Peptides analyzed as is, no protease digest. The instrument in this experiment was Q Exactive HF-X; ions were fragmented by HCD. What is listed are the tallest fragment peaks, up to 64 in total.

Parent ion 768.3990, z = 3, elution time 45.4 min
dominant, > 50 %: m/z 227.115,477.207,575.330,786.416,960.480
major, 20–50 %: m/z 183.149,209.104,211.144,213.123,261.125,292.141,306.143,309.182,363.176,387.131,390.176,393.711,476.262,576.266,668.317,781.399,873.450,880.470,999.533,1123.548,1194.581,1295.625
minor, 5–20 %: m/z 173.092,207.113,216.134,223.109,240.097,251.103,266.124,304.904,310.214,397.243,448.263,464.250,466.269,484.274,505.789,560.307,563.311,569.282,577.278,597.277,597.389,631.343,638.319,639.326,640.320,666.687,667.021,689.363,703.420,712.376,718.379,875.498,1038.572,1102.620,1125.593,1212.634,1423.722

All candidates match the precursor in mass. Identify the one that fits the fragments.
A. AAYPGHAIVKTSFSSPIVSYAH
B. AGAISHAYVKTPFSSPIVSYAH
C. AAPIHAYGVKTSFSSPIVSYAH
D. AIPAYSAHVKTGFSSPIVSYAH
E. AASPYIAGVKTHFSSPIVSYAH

Candidate A, AAYPGHAIVKTSFSSPIVSYAH.

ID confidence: 0.99
Peak assignments: 183.149 = int PI-CO, 209.104 = y2-H2O, 211.144 = int PI, 223.109 = int SY-CO, 227.115 = y2, 251.103 = int SY, 261.125 = int YP, 266.124 = int GHA, 292.141 = int PGH, 306.143 = b3, 310.214 = int PIV, 363.176 = int PGHA, 390.176 = y3, 393.711 = y7^2, 397.243 = int SPIV, 464.250 = int KTSF, 476.262 = int PGHAI, 477.207 = y4, 560.307 = int PIVSY, 569.282 = a6, 575.330 = int PGHAIV, 597.277 = b6, 631.343 = int PIVSYA, 640.320 = a7, 666.687 = y19^3, 667.021 = y19^3 isotope, 668.317 = b7, 689.363 = y6, 781.399 = b8, 786.416 = y7, 873.450 = y8, 880.470 = b9, 960.480 = y9, 999.533 = y19^2, 1194.581 = y11, 1295.625 = y12, 1423.722 = y13